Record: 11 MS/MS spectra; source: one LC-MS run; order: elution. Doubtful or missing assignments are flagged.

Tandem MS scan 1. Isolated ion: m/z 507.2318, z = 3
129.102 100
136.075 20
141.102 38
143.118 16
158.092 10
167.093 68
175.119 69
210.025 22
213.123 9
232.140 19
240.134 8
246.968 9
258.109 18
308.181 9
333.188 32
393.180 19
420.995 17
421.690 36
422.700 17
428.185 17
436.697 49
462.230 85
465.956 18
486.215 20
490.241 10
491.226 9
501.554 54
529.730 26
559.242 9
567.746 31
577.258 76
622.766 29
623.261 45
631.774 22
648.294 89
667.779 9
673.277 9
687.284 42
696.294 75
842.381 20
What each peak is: 175.119 -> y1; 333.188 -> y3; 462.230 -> y4; 577.258 -> y5; 648.294 -> y6; 842.381 -> y7; 421.690 -> y7++; 486.215 -> y8++; 567.746 -> y9++; 631.774 -> y10++; 696.294 -> y11++; 436.697 -> b6++; 529.730 -> b8++; 158.092 -> y1-NH3; 559.242 -> y5-H2O; 622.766 -> y10-H2O++; 623.261 -> y10-NH3++; 687.284 -> y11-H2O++; 240.134 -> b2-H2O; 428.185 -> b6-NH3++; 501.554 -> precursor-NH3+++; 258.109 -> int EQ; 136.075 -> Y immonium
Sequence: KEQYEH[+57.0215]ADEASR
Estimated confidence: 0.70
Other candidates: something else, probability 0.30
Neutral mass: 1518.674 Da

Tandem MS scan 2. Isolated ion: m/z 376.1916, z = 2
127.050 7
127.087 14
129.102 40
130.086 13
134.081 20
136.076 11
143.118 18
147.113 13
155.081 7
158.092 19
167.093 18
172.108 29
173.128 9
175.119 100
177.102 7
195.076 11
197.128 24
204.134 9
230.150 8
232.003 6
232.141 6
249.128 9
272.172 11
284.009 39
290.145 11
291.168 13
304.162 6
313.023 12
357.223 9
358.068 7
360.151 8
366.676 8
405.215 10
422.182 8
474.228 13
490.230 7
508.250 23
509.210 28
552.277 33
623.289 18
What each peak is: 147.113 -> y1; 204.134 -> y2; 291.168 -> y3; 405.215 -> y4; 552.277 -> y5; 129.102 -> y1-H2O; 130.086 -> y1-NH3; 172.108 -> a2
Sequence: [+57.0215]-AAFNSGK
Estimated confidence: 0.75
Other candidates: something else, probability 0.25
Neutral mass: 750.369 Da

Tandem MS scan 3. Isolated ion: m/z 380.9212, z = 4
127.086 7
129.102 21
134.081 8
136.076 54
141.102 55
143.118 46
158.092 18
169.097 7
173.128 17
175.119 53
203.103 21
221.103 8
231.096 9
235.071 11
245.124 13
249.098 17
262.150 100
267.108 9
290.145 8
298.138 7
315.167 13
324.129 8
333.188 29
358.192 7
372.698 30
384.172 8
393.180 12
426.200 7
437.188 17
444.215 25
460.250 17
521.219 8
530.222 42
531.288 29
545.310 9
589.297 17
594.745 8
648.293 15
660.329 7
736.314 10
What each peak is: 175.119 -> y1; 262.150 -> y2; 333.188 -> y3; 648.293 -> y6; 393.180 -> y7++; 736.314 -> b5; 437.188 -> b6++; 530.222 -> b8++; 594.745 -> b9++; 158.092 -> y1-NH3; 245.124 -> y2-NH3; 384.172 -> y7-H2O++; 298.138 -> b2-H2O; 426.200 -> b3-H2O; 521.219 -> b8-H2O++; 249.098 -> int EH-H2O; 267.108 -> int EH; 324.129 -> int HAD; 136.076 -> Y immonium
Sequence: K[+58.0055]EQYEHADEASR
Estimated confidence: 0.60
Other candidates: something else, probability 0.40
Neutral mass: 1519.656 Da

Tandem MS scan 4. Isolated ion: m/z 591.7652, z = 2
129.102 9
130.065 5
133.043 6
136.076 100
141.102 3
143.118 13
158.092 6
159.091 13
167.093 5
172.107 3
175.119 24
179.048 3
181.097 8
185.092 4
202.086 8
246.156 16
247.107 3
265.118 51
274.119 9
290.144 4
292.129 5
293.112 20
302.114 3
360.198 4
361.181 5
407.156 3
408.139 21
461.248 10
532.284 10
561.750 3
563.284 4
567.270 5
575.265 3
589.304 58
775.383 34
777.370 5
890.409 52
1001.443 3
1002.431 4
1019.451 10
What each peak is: 175.119 -> y1; 246.156 -> y2; 360.198 -> y3; 461.248 -> y4; 532.284 -> y5; 589.304 -> y6; 775.383 -> y7; 890.409 -> y8; 1019.451 -> y9; 293.112 -> b2; 408.139 -> b3; 158.092 -> y1-NH3; 1001.443 -> y9-H2O; 1002.431 -> y9-NH3; 265.118 -> a2; 274.119 -> int DW-CO; 302.114 -> int DW; 136.076 -> Y immonium; 159.091 -> W immonium
Sequence: YQ[+0.9840]DWGATNAR
Estimated confidence: 0.99
Other candidates: none
Modified residues: deamidation on Q2; Theoretical neutral mass: 1181.5102 Da; Neutral mass: 1181.516 Da; Residues whose order the peaks leave open: none

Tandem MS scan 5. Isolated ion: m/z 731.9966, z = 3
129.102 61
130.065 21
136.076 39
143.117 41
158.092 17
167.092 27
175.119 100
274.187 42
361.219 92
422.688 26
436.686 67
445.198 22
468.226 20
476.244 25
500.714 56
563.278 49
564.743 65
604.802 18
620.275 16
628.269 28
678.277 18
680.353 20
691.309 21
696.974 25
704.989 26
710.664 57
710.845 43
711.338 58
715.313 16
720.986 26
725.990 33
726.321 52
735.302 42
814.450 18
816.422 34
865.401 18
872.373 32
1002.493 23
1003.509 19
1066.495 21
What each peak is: 175.119 -> y1; 274.187 -> y2; 361.219 -> y3; 476.244 -> y4; 563.278 -> y5; 1066.495 -> y9; 620.275 -> b5; 735.302 -> b6; 436.686 -> b7++; 500.714 -> b8++; 564.743 -> b9++; 158.092 -> y1-NH3; 816.422 -> y8-CH4SO; 1002.493 -> y9-CH4SO; 710.664 -> precursor-CH4SO+++; 725.990 -> precursor-H2O+++; 726.321 -> precursor-NH3+++; 136.076 -> Y immonium
Sequence: [+57.0215]-RGDYADHQQWM[+15.9949]GLSDSVR
Estimated confidence: 0.45
Other candidates: RGD[+57.0215]YADHQQWM[+15.9949]GLSDSVR, probability 0.15; something else, probability 0.40
Neutral mass: 2192.968 Da

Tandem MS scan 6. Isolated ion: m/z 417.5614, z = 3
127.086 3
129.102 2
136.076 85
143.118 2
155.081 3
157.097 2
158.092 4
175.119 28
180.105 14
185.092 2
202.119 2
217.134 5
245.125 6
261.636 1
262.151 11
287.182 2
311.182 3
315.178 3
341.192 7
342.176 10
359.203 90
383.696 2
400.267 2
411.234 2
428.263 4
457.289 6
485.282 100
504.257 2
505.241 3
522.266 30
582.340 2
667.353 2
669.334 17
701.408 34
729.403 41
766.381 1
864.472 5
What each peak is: 175.119 -> y1; 262.151 -> y2; 359.203 -> y3; 180.105 -> y3++; 522.266 -> y4; 261.636 -> y4++; 669.334 -> y5; 766.381 -> y6; 383.696 -> y6++; 315.178 -> b2; 158.092 -> b2++; 428.263 -> b3; 485.282 -> b4; 582.340 -> b5; 729.403 -> b6; 245.125 -> y2-NH3; 341.192 -> y3-H2O; 342.176 -> y3-NH3; 504.257 -> y4-H2O; 505.241 -> y4-NH3; 411.234 -> b3-NH3; 287.182 -> a2; 400.267 -> a3; 457.289 -> a4; 701.408 -> a6; 127.086 -> int GP-CO; 155.081 -> int GP; 157.097 -> int PS-CO; 185.092 -> int PS; 136.076 -> Y immonium
Sequence: [+57.0215]-RTLGPFYPSR
Estimated confidence: 0.75
Other candidates: something else, probability 0.25
Neutral mass: 1249.662 Da

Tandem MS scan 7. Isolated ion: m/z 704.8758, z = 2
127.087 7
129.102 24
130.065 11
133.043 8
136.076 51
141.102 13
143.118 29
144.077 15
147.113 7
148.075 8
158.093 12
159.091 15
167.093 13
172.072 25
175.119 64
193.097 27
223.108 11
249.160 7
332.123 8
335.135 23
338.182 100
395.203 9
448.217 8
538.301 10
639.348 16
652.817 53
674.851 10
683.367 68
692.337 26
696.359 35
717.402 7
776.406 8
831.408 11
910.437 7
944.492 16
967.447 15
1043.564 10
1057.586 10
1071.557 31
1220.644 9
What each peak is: 175.119 -> y1; 338.182 -> y2; 692.337 -> y5; 172.072 -> b1; 335.135 -> b2; 448.217 -> b3; 717.402 -> b5; 1071.557 -> b8; 158.093 -> y1-NH3; 831.408 -> y6-NH3; 944.492 -> y7-NH3; 1057.586 -> y8-NH3; 1220.644 -> y9-NH3; 144.077 -> a1; 1043.564 -> a8; 696.359 -> precursor-NH3++; 136.076 -> Y immonium
Sequence: [+43.0058]-QYLLRPQEYR
Estimated confidence: 0.90
Other candidates: none
Modified residues: carbamylation on the N-terminus; Theoretical neutral mass: 1407.7259 Da; Neutral mass: 1407.737 Da; Residues whose order the peaks leave open: L4-R5, P6-E8

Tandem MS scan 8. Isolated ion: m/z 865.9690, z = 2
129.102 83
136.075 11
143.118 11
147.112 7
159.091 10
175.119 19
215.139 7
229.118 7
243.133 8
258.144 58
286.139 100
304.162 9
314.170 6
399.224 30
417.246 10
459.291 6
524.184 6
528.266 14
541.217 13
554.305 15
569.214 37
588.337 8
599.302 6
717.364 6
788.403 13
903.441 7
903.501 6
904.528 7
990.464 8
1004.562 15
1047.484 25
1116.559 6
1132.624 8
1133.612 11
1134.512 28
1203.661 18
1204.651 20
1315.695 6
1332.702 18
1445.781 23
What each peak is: 147.112 -> y1; 1004.562 -> y8; 1132.624 -> y9; 1203.661 -> y10; 1332.702 -> y11; 1445.781 -> y12; 229.118 -> b2; 286.139 -> b3; 399.224 -> b4; 528.266 -> b5; 599.302 -> b6; 129.102 -> y1-H2O; 258.144 -> a3; 215.139 -> int LQ[+0.9840]-CO; 243.133 -> int LQ[+0.9840]; 314.170 -> int LQ[+0.9840]A; 136.075 -> Y immonium; 159.091 -> W immonium
Sequence: VEGLQ[+0.9840]AQALYPWRAK
Estimated confidence: 0.98
Other candidates: none
Modified residues: deamidation on Q5; Theoretical neutral mass: 1729.9152 Da; Neutral mass: 1729.923 Da; Residues whose order the peaks leave open: V1-E2, A8-A14

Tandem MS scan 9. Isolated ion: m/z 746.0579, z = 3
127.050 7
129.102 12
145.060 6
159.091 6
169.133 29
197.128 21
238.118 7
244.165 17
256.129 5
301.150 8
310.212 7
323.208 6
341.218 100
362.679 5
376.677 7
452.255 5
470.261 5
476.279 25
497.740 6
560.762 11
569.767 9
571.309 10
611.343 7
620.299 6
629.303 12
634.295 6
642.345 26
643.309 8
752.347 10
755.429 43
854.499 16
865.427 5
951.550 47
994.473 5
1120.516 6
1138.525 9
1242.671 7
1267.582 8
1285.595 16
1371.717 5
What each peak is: 244.165 -> y2; 341.218 -> y3; 470.261 -> y4; 571.309 -> y5; 642.345 -> y6; 755.429 -> y7; 854.499 -> y8; 951.550 -> y9; 476.279 -> y9++; 1242.671 -> y12; 1371.717 -> y13; 301.150 -> b2; 752.347 -> b5; 376.677 -> b5++; 865.427 -> b6; 994.473 -> b7; 497.740 -> b7++; 1138.525 -> b9; 569.767 -> b9++; 1285.595 -> b10; 129.102 -> y1-H2O; 323.208 -> y3-H2O; 1120.516 -> b9-H2O; 560.762 -> b9-H2O++; 1267.582 -> b10-H2O; 634.295 -> b10-H2O++; 145.060 -> a1; 169.133 -> int PV-CO; 197.128 -> int PV; 310.212 -> int PVL; 611.343 -> int PVLATE; 159.091 -> W immonium
Sequence: [+57.0215]-DKQWHLEGSFPVLATEPPK
Estimated confidence: 0.40
Other candidates: DK[+57.0215]QWHLEGSFPVLATEPPK, probability 0.15; D[+57.0215]KQWHLEGSFPVLATEPPK, probability 0.15; something else, probability 0.30
Neutral mass: 2235.152 Da

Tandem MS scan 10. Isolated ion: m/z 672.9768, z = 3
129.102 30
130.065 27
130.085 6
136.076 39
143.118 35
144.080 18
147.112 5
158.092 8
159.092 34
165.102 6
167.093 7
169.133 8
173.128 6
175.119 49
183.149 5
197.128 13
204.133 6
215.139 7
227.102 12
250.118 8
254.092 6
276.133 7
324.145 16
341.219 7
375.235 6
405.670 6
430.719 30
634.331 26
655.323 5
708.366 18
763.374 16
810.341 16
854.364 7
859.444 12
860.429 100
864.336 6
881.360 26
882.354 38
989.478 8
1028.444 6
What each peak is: 175.119 -> y1; 375.235 -> y3; 634.331 -> y5; 763.374 -> y6; 860.429 -> y7; 430.719 -> y7++; 989.478 -> y8; 324.145 -> b2; 810.341 -> b6; 405.670 -> b6++; 881.360 -> b7; 1028.444 -> b8; 158.092 -> y1-NH3; 864.336 -> b7-NH3; 227.102 -> int Q[+0.9840]P; 276.133 -> int GAF; 159.092 -> W immonium
Sequence: HWNEWGAFQ[+0.9840]PQ[+0.9840]MQSLR
Estimated confidence: 0.85
Other candidates: HWNEWGAFQPQ[+0.9840]MQSLR at M+1, probability 0.10
Modified residues: deamidation on Q9 and deamidation on Q11; Theoretical neutral mass: 2015.8948 Da; Neutral mass: 2015.909 Da; Residues whose order the peaks leave open: H1-W2, N3-G6, M12-Q13, S14-L15

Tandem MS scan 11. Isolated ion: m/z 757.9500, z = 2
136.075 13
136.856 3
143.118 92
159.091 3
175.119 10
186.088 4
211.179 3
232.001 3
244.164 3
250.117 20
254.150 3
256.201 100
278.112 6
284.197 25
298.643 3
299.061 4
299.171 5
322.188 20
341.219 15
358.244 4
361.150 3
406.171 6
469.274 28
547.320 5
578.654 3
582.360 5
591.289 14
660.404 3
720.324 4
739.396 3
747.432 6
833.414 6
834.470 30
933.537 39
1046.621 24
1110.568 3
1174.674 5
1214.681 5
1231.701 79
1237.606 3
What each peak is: 175.119 -> y1; 547.320 -> y5; 660.404 -> y6; 747.432 -> y7; 834.470 -> y8; 933.537 -> y9; 1046.621 -> y10; 1174.674 -> y11; 1231.701 -> y12; 284.197 -> b2; 341.219 -> b3; 469.274 -> b4; 582.360 -> b5; 1214.681 -> y12-NH3; 143.118 -> a1; 256.201 -> a2; 186.088 -> int GQ; 299.171 -> int IGQ
Sequence: [+57.0215]-LIGQIVSSITASLR
Estimated confidence: 0.70
Other candidates: something else, probability 0.30
Neutral mass: 1513.885 Da

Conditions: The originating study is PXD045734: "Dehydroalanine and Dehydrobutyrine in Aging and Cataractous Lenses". Sample organism: Homo sapiens. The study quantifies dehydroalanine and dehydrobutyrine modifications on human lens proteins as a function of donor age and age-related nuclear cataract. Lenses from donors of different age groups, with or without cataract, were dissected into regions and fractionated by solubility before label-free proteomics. Sample details: material: lens fiber cells; extract: urea-insoluble fraction; lens region: outer nucleus. Cleavage enzyme: trypsin. The instrument was Q Exactive, and the fragmentation method was HCD.